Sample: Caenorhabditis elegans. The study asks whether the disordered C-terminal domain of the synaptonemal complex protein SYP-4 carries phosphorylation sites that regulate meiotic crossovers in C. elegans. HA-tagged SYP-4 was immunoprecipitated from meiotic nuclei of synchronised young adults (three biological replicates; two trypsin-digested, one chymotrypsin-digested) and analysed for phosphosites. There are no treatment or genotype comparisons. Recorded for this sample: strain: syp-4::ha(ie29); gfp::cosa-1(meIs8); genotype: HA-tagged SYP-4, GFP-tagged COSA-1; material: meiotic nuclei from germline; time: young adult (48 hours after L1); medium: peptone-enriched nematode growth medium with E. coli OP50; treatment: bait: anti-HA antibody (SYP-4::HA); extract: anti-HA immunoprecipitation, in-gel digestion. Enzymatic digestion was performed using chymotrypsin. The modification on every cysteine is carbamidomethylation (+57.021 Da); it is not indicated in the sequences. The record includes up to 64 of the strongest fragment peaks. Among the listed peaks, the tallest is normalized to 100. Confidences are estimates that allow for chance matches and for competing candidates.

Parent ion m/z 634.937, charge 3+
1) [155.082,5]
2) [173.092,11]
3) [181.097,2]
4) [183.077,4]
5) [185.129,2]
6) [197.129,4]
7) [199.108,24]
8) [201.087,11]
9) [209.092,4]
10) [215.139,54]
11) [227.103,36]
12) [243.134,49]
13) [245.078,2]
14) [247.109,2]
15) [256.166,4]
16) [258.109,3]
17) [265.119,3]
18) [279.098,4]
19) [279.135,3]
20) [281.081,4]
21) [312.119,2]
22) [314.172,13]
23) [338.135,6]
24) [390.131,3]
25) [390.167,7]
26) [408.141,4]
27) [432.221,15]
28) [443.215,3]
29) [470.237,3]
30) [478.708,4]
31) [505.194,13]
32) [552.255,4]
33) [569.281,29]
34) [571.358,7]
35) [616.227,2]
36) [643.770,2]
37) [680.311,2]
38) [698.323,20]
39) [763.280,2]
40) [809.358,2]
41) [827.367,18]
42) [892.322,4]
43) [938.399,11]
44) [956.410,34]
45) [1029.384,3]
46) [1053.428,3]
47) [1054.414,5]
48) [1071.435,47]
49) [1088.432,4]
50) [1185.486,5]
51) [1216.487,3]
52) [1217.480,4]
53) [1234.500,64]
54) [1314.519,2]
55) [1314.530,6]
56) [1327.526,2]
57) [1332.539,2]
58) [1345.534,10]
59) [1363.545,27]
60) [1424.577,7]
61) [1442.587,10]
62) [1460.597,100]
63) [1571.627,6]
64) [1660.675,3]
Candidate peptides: {"LEAEPEYDEEEHREQ": "99%"}
Modified residues: none
Bonds covered: 11 of 14
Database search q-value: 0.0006
Species: Caenorhabditis elegans
Precursor neutral mass: 1901.789 Da
Matched peaks:
m/z 173.092: internal-EA-CO
m/z 183.077: internal-EA-H2O
m/z 199.108: internal-EP-CO
m/z 201.087: internal-EA
m/z 209.092: internal-EP-H2O
m/z 215.139: a(2)
m/z 227.103: internal-EP
m/z 243.134: b(2)
m/z 245.078: internal-DE
m/z 258.109: y(2)-H2O
m/z 279.098: internal-YD
m/z 314.172: b(3)
m/z 390.131: internal-EYD-H2O
m/z 390.167: internal-PEY
m/z 408.141: internal-EYD
m/z 432.221: y(3)
m/z 443.215: b(4)
m/z 478.708: y(7)^2
m/z 505.194: internal-PEYD
m/z 552.255: y(4)-NH3
m/z 569.281: y(4)
m/z 680.311: y(5)-H2O
m/z 698.323: y(5)
m/z 763.280: internal-PEYDEE
m/z 809.358: y(6)-H2O
m/z 827.367: y(6)
m/z 938.399: y(7)-H2O
m/z 956.410: y(7)
m/z 1053.428: y(8)-H2O
m/z 1054.414: y(8)-NH3
m/z 1071.435: y(8)
m/z 1216.487: y(9)-H2O
m/z 1217.480: y(9)-NH3
m/z 1234.500: y(9)
m/z 1345.534: y(10)-H2O
m/z 1363.545: y(10)
m/z 1442.587: y(11)-H2O
m/z 1460.597: y(11)
m/z 1571.627: y(12)-H2O
m/z 1660.675: y(13)